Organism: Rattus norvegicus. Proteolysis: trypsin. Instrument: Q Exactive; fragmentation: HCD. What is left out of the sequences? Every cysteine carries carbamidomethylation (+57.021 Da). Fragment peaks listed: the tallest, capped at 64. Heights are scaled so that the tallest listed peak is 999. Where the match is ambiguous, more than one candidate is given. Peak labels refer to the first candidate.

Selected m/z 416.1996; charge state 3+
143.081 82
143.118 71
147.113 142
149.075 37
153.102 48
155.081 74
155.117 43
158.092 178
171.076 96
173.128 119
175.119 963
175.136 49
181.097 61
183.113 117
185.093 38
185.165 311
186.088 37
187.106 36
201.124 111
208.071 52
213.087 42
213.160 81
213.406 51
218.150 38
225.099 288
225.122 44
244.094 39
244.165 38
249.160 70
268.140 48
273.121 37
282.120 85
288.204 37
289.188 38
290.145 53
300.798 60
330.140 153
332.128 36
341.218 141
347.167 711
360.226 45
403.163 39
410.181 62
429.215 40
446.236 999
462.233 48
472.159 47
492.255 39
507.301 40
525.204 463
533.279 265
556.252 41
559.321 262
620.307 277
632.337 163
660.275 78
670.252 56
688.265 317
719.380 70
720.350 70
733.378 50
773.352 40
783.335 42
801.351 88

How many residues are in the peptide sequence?
11 residues.

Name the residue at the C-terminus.
Arginine (R)

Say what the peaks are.
175.119 y1 +R, 290.145 y2 +N(+0.98), 347.167 y3 +G, 446.236 y4 +V, 559.321 y5 +L, 225.099 b2 +SH, 282.120 b3 +G, 410.181 b4 +Q, 525.204 b5 +D, 688.265 b6 +Y, 801.351 b7 +L, 158.092 y1-NH3, 273.121 y2-NH3, 330.140 y3-NH3, 429.215 y4-NH3, 670.252 b6-H2O, 783.335 b7-H2O, 660.275 a6, 773.352 a7, 185.165 internal-LV-CO, 186.088 internal-GQ, 213.160 internal-LV, 244.094 internal-QD

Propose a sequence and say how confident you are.
SHGQDYLVGN(+0.98)R [99%]